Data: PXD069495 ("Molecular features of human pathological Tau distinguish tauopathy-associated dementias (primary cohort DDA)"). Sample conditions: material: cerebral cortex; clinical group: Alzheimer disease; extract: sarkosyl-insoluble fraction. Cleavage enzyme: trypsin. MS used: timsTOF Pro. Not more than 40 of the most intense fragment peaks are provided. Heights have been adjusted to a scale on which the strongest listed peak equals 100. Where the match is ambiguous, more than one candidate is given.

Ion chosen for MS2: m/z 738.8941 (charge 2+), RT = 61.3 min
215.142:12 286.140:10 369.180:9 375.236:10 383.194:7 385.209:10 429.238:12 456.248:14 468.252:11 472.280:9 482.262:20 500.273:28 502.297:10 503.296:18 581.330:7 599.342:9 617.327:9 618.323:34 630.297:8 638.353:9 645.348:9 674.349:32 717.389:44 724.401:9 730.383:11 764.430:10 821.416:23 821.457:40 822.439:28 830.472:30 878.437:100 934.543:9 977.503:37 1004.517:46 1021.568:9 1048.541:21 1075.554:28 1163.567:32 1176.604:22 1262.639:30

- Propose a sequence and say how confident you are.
  TIVDAVGFGDQINK
ID confidence: confident
Alternative assignments: -

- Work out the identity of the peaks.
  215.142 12 b(2)+
286.140 10 internal VDA
369.180 9 ?
375.236 10 ?
383.194 7 ?
385.209 10 internal VDAV
429.238 12 b(4)+
456.248 14 ?
468.252 11 ?
472.280 9 a(5)+
482.262 20 b(5)-H2O+
500.273 28 b(5)+
502.297 10 y(4)+
503.296 18 ?
581.330 7 b(6)-H2O+
599.342 9 b(6)+
617.327 9 y(5)+
618.323 34 ?
630.297 8 ?
638.353 9 b(7)-H2O+
645.348 9 ?
674.349 32 y(6)+
717.389 44 ?
724.401 9 ?
730.383 11 p-NH3++
764.430 10 ?
821.416 23 y(7)+
821.457 40 ?
822.439 28 ?
830.472 30 ?
878.437 100 y(8)+
934.543 9 ?
977.503 37 y(9)+
1004.517 46 ?
1021.568 9 ?
1048.541 21 y(10)+
1075.554 28 ?
1163.567 32 y(11)+
1176.604 22 ?
1262.639 30 y(12)+

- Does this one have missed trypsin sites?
  Missed sites: 0.